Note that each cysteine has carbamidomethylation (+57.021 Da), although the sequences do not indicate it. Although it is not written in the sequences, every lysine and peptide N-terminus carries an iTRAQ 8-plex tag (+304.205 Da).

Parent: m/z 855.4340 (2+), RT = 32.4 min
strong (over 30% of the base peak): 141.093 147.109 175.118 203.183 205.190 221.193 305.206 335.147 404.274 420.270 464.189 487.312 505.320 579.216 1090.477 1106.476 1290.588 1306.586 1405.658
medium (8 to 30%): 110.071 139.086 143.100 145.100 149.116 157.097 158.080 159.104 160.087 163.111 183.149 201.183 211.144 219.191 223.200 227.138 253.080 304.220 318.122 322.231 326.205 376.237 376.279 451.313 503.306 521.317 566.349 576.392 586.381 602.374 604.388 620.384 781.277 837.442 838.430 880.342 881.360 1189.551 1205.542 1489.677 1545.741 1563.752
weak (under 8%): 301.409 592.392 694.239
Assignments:
* 175.118 = y1
* 318.122 = y2-NH3
* 326.205 = int(VP[Oxidation]I)
* 335.147 = y2
* 376.279 = a1
* 404.274 = b1
* 464.189 = y3
* 487.312 = b2-H2O
* 505.320 = b2
* 576.392 = a3
* 579.216 = y4
* 586.381 = b3-H2O
* 604.388 = b3
* 694.239 = y5
* 781.277 = y6
* 880.342 = y7
* 1106.476 = y9
* 1205.542 = y10
* 1306.586 = y11
Call: VTVP[Oxidation]IVSDDECR
Confidence in the match: 70%
Lower-ranked matches: something unlisted 30%

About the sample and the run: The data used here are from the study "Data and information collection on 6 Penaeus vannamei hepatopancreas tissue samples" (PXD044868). The origin of the sample is Penaeus vannamei. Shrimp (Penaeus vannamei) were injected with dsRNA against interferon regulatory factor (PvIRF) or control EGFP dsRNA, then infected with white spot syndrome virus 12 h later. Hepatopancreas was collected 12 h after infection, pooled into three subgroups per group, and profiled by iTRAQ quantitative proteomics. Recorded for this sample: material: hepatopancreas; treatment: white spot syndrome virus infection; time: 12 h post infection. Enzyme: trypsin. Analysis was carried out on Q Exactive HF.